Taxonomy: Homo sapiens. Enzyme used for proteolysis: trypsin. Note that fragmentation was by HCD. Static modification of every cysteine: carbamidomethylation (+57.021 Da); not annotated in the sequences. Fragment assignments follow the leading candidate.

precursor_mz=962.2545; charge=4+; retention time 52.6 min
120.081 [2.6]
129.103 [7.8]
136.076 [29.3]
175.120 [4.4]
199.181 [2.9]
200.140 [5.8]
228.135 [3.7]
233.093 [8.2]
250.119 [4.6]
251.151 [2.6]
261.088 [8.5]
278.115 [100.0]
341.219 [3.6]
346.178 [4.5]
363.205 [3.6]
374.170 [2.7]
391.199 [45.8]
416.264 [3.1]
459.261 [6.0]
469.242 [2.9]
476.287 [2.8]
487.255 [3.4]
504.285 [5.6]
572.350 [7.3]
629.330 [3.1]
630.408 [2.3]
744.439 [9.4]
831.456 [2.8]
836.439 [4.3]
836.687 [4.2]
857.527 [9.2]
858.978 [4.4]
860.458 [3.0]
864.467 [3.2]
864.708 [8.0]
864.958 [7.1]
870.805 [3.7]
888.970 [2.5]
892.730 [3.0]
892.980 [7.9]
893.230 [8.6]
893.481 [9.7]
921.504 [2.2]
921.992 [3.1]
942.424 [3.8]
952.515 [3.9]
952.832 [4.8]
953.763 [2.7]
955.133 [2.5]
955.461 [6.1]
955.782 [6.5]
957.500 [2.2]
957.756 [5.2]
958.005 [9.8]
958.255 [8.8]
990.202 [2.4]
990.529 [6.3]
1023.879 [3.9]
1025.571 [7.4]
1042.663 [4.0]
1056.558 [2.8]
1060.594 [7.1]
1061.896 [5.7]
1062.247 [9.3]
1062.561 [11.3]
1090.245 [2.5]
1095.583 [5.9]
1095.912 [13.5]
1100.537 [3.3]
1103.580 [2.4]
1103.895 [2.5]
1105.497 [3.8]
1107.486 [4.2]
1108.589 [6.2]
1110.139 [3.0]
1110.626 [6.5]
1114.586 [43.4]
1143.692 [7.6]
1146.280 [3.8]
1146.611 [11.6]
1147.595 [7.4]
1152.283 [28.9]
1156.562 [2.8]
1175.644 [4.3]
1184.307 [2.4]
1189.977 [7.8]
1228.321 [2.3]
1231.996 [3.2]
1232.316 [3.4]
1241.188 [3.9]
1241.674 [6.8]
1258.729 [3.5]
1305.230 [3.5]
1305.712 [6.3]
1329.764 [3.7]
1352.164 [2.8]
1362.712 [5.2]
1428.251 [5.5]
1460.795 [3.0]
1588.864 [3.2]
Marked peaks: y1+ +R (175.12); y3+ +LQ (416.26); y5+ +TL (630.41); y6+ +N (744.44); y7+ +L (857.53); y9+ +GK (1042.66); y10+ +T (1143.69); y10++ (572.35); y11+ +D (1258.73); y12+ +A (1329.76); y13+ +M (1460.80); y14+ +Q (1588.86); y15++ +K (858.98); y19++ (1060.59); y20++ +V (1110.14); y21++ +M (1175.64); y22++ +M (1241.19); y23++ +K (1305.23); y24++ +D (1362.71); y25++ +M (1428.25); y25+++ (952.52); y26+++ +I (990.20); y27+++ +T (1023.88); y28+++ +N (1061.90); y29+++ +T (1095.58); y30+++ +G (1114.59); y31+++ +L (1152.28); y31++++ (864.47); y32+++ +I (1189.98); y32++++ (892.73); b2+ +YN (278.12); b3+ +I (391.20); b4+ +L (504.29); b9+ (990.53); y11-NH3+ (1241.67); b2-NH3+ (261.09); b3-NH3+ (374.17); b4-NH3+ (487.26); b10-H2O+ (1103.58); a2+ (250.12); a3+ (363.21); a4+ (476.29); precursor-H2O++++ (957.50); precursor-NH3++++ (957.76); NI-CO internal (200.14); NI internal (228.14); NIL internal (341.22); immonium F (120.08); immonium Y (136.08); y32++++ 13C (892.98); y32++++ 13C2 (893.23); y32++++ 13C3 (893.48); precursor-NH3++++ 13C (958.01); precursor-NH3++++ 13C2 (958.26); y29+++ 13C (1095.91)
Peptide: YNILGTNTIMDKMMVAGFKKQMADTGKLNTLLQR as its M+1 isotope
Match probability: 90%
Next best: none found
Mods: none
Bond coverage: 26 of 33
Taxon: Homo sapiens
Precursor neutral mass: 3844.989 Da (M+1 peak)
Residues the ladder does not order: Y1-N2, A16-K19, G26-K27, T30-L31, L32-Q33